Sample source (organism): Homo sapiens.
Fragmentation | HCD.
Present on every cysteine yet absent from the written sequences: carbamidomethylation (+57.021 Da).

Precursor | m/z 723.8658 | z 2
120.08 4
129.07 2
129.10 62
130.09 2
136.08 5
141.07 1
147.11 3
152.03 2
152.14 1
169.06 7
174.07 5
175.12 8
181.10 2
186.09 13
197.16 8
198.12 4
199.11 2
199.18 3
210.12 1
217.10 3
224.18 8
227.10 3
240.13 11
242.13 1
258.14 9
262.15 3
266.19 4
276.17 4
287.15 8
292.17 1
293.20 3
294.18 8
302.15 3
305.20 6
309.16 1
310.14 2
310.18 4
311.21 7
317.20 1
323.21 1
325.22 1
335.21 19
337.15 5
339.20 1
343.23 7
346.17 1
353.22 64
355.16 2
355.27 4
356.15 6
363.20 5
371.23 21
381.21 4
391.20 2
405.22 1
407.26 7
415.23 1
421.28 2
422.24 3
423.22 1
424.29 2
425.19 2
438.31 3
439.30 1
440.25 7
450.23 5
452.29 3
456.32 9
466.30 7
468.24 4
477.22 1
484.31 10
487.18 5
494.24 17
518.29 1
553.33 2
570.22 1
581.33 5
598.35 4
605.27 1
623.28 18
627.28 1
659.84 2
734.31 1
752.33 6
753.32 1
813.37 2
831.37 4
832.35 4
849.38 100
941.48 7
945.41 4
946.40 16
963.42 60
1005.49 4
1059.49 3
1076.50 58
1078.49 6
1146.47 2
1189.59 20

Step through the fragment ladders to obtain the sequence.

For the precursor at m/z 723.8658 in charge state 2+, the neutral mass is 1445.717 Da.

From the C-terminus, the y series, with water plus one proton (19.018) as its origin:
y1 175.12: +156.10 = R
y2 262.15: +87.03 = S
y3 363.20: +101.05 = T
y4 494.24: +131.04 = M
y5 623.28: +129.04 = E
y6 752.33: +129.05 = E
y7 849.38: +97.05 = P
y8 963.42: +114.04 = N
y9 1076.50: +113.08 = L/I
y10 1189.59: +113.09 = L/I
What is left from the last y ion to MH+: 257.13 = a gap (could be A + W, or E + K, or R + T, in either order)

b ladder, starting at 1.007 for a proton, read from the N-terminus:
b2 258.14: +257.13 = a gap (could be A + W, or E + K, or R + T, in either order)
b3 371.23: +113.09 = L/I
b4 484.31: +113.08 = L/I
b5 598.35: +114.04 = N

What the steps support is [257.13]LLNPEEMTSR; they leave the rest open. Read L as L or I.

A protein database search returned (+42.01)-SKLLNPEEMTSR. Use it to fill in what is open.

The gap of 257.13 is (+42.01)-SK, calculated 257.138.
Its calculated mass is 1445.718 Da, and the precursor gives 1445.717.

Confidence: 98%
Fragment ions: {"y1+": 175.12, "internal PE-CO": 199.11, "internal PE": 227.10, "b2-H2O+": 240.13, "b2+": 258.14, "y2+": 262.15, "b6-H2O++": 339.20, "a3+": 343.23, "y3-NH3+": 346.17, "b3-H2O+": 353.22, "internal KLL": 355.27, "internal PEE": 356.15, "y3+": 363.20, "b3+": 371.23, "y7++": 425.19, "a4+": 456.32, "b4-H2O+": 466.30, "b8-H2O++": 468.24, "y4-NH3+": 477.22, "b4+": 484.31, "internal PEEM": 487.18, "y4+": 494.24, "b5-NH3+": 581.33, "b5+": 598.35, "y5-H2O+": 605.27, "y5+": 623.28, "y6-H2O+": 734.31, "y6+": 752.33, "y7-H2O+": 831.37, "y7-NH3+": 832.35, "y7+": 849.38, "y8-H2O+": 945.41, "y8-NH3+": 946.40, "y8+": 963.42, "y9+": 1076.50, "y10+": 1189.59}